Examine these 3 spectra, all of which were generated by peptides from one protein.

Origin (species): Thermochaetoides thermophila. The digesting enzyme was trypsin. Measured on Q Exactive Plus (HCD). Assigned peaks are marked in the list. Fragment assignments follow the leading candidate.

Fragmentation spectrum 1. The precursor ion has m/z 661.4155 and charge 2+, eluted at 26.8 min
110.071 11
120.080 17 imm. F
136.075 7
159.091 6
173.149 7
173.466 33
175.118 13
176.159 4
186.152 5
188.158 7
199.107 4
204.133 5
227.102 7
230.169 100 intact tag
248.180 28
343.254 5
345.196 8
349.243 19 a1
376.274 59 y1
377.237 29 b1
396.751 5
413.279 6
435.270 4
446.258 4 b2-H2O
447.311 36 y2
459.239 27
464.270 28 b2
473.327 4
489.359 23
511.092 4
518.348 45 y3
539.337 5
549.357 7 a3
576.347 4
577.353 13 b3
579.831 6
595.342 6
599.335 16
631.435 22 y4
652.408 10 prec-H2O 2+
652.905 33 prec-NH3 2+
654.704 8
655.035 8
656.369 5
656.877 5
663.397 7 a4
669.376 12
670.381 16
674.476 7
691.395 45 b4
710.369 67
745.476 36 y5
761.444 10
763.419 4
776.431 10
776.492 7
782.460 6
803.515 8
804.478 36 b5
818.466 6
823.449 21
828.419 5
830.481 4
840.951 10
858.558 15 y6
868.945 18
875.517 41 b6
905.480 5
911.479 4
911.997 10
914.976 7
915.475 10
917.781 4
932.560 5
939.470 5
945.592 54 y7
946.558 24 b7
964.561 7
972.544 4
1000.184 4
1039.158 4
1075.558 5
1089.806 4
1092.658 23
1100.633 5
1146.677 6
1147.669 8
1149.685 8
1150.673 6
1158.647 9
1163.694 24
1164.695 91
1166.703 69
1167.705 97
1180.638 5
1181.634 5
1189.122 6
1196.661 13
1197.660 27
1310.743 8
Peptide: [+229.1629]-FSLNLAAK[+229.1629], 99%

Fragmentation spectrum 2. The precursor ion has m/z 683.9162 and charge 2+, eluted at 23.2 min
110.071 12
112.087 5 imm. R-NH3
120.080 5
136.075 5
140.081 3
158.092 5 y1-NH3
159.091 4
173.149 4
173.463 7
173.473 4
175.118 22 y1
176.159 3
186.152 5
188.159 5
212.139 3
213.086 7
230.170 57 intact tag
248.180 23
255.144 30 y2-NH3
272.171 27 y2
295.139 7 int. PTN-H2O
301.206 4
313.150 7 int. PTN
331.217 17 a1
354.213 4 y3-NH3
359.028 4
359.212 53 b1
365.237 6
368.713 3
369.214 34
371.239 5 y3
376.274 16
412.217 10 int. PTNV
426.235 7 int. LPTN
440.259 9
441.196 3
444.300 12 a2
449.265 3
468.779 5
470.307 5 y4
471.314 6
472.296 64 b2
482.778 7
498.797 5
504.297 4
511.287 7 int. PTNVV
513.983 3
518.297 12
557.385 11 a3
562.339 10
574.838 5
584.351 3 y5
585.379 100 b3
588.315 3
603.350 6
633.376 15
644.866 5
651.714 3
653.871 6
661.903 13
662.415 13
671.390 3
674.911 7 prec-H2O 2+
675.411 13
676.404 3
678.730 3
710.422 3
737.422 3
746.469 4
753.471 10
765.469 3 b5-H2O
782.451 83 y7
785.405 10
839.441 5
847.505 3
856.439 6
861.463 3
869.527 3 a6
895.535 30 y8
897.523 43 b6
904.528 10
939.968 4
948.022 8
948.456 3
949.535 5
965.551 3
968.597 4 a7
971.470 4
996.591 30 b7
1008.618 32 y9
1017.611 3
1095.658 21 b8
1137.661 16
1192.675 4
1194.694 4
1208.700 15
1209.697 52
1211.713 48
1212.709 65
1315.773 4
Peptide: [+229.1629]-ELLPTNVVPR, 99%

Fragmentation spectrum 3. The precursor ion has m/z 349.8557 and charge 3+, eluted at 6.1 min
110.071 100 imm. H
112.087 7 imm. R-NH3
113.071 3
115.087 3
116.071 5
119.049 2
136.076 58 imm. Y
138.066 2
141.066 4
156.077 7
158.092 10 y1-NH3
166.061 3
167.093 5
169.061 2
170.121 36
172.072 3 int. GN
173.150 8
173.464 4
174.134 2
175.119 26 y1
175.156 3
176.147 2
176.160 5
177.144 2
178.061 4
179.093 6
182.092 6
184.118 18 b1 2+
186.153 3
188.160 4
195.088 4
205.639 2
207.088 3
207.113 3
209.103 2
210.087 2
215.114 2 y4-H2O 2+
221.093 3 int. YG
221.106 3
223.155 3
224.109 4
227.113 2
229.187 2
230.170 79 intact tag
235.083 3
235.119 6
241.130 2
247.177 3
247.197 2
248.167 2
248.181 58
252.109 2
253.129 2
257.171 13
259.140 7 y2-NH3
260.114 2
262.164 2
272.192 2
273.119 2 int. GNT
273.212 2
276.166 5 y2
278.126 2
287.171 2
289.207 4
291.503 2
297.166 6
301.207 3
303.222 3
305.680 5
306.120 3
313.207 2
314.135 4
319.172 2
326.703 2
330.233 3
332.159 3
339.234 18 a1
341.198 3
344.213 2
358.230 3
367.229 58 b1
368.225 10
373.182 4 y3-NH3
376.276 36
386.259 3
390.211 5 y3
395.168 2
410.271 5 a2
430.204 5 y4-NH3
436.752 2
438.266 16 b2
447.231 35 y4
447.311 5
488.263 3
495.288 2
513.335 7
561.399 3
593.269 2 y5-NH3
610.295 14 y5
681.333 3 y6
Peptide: [+229.1629]-HAYGNTR, 99%

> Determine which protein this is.
Aminopeptidase (CTHT_0067310, G0SGR7, Chaetomium thermophilum).

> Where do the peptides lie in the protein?
ELLPTNVVPR (20-29), FSLNLAAK (252-259), HAYGNTR (440-446).

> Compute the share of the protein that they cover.
3% (25 of 885 residues).